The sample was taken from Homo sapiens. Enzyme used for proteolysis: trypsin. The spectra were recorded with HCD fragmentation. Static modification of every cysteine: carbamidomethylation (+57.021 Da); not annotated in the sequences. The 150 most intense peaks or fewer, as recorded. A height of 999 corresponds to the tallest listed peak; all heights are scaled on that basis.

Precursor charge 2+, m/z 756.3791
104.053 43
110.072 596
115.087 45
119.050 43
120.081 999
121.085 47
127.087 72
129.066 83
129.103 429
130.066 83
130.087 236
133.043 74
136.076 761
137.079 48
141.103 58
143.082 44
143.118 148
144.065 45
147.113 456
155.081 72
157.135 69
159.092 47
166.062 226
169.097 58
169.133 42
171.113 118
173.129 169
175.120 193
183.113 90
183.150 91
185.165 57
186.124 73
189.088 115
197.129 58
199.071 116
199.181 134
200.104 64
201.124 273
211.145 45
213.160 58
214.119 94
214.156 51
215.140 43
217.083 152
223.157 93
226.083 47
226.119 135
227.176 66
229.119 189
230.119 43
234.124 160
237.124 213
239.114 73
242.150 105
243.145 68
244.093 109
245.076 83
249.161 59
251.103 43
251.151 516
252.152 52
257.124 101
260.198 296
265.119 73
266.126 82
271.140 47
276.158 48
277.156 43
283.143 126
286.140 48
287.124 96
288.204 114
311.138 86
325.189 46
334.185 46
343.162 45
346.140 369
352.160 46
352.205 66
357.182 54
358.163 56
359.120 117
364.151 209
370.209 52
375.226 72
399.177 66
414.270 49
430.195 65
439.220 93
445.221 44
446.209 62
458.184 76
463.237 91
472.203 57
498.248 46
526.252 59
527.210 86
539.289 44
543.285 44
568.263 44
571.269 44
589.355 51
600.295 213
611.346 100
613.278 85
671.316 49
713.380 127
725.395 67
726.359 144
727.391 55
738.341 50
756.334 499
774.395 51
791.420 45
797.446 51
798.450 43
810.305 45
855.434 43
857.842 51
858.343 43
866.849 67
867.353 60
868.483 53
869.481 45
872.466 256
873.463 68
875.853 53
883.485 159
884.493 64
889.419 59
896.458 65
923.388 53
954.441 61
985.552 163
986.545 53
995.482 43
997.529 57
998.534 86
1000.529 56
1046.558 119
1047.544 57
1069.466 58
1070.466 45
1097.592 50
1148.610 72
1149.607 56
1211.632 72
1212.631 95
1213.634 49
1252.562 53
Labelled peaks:
  120.081 imm. F
  136.076 imm. Y
  110.072 imm. H
  147.113 y1
  129.103 y1-H2O
  346.140 b3-H2O
  260.198 y2
  872.466 y7
  130.087 y1-NH3
  364.151 b3
  985.552 y8
  217.083 b2
  199.071 b2-H2O
  189.088 a2
  611.346 y5
  527.210 b4
  1148.610 y9
  375.226 y3
  873.463 y7 isotope
  725.395 y6
  399.177 int. FNH
  1149.607 y9 isotope
  1252.562 b10
  137.079 imm. Y isotope
  121.085 imm. F isotope
  498.248 int. FNHV
  352.160 int. HVD
  855.434 y7-NH3
Proposed sequence: DTFYIFNHVDIK (0.99)
Mods: none | Elemental formula: C72H102N16O20 | Share of listed intensity explained: 37% | Cleavages seen: 9 of 11 | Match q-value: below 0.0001 | Observed mass: 1510.744 Da | Stretches of unproven order: D1-T2, H8-V9